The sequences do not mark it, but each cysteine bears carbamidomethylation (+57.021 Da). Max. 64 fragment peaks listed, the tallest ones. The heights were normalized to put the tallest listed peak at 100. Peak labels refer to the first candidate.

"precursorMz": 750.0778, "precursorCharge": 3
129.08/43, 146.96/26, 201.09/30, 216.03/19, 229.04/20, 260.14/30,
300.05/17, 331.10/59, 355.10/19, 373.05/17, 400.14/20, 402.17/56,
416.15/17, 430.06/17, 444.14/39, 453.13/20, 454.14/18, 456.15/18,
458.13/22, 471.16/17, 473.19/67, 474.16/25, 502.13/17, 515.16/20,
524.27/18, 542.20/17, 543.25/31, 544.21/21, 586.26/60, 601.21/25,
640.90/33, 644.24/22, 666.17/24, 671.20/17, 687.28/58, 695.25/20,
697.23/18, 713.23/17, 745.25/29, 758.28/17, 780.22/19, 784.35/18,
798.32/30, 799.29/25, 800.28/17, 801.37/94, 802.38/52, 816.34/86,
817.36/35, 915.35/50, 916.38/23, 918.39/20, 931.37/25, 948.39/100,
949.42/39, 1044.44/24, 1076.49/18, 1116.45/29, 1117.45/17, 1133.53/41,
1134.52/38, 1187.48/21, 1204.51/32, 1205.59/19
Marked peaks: 129.08 = y1-H2O | 146.96 = y1 | 216.03 = b2 | 260.14 = y2 | 331.10 = y3 or b3 | 373.05 = b7^2 | 402.17 = y4 | 416.15 = a4 | 444.14 = b4 | 456.15 = y5-NH3 | 458.13 = b9^2 | 473.19 = y5 | 474.16 = y5+i | 515.16 = a5 | 543.25 = b5 | 586.26 = y6 | 644.24 = b6 | 687.28 = y7 | 745.25 = b7 | 784.35 = y8-NH3 | 798.32 = b8-H2O | 801.37 = y8 | 802.38 = y8+i | 816.34 = b8 | 817.36 = b8+i | 915.35 = b9 | 916.38 = b9+i | 931.37 = y9-NH3 | 948.39 = y9 | 949.42 = y9+i | 1044.44 = b10 | 1076.49 = y10 | 1116.45 = y11-NH3 | 1117.45 = y11-NH3+i | 1133.53 = y11 | 1187.48 = y12-NH3 | 1204.51 = y12 | 1205.59 = y12+i
Match: SKDIVTTAVEAGQFNTLAAALK (0.99)
Molecular formula: C99H166N26O33
Precursor mass error: +0.2 ppm
Bond coverage: 18 of 21
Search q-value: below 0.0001
From protein: Beta-Ig-H3/fasciclin (Tery_3373, Q10Z49)
Protein positions: 58-79
Order taken from the database: S1-K2, D3-I4

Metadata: The sample under study is from Trichodesmium erythraeum IMS101. Sample conditions: strain: IMS101. Proteins were proteolysed with trypsin. Spectrometer: Orbitrap Fusion. Fragment tolerance: 0.5 m/z.